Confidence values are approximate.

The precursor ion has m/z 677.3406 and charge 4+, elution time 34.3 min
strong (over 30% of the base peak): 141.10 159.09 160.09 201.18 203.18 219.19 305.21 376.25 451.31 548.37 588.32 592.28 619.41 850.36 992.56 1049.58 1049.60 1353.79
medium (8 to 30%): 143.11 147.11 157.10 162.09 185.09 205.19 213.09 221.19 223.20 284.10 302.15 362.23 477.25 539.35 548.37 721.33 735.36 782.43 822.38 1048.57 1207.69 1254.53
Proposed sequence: (+304.21)-APDM(+15.99)SSSEEFPSFGAQVAPK(+304.21) - highly likely, 90%
Chemical formula: C105[13C]14H184N28[15N]2O39S
Theoretical neutral mass: 2705.3468 Da
Intensity explained: 24%
Cleavages seen: 8 of 19
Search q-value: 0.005
Organism: Mus musculus
Observed mass: 2705.333 Da
Stretches of unproven order: P2-D3, S6-E9, F10-V17
Annotated peaks: b(1) at 376.25, y(1) at 451.31, y(2) at 548.37, b(3) at 588.32, y(3) at 619.41, b(4) at 735.36, y(12)-H2O²⁺ at 782.43, b(5) at 822.38, b(9) at 1254.53

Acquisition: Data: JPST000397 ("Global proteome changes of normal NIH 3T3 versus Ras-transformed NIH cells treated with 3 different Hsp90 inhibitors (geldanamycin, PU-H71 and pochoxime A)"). Species sampled: Mus musculus. Recorded for this sample: material: cultured fibroblast cells; time: 24 h treatment; medium: DMEM with 10% fetal bovine serum; mixed in run: normal NIH-3T3 and Ras-transformed NIH-3T3 cells treated with vehicle (DMSO), geldanamycin, PU-H71 or pochoxime A. enzyme=trypsin. Acquisition was done on TripleTOF 5600.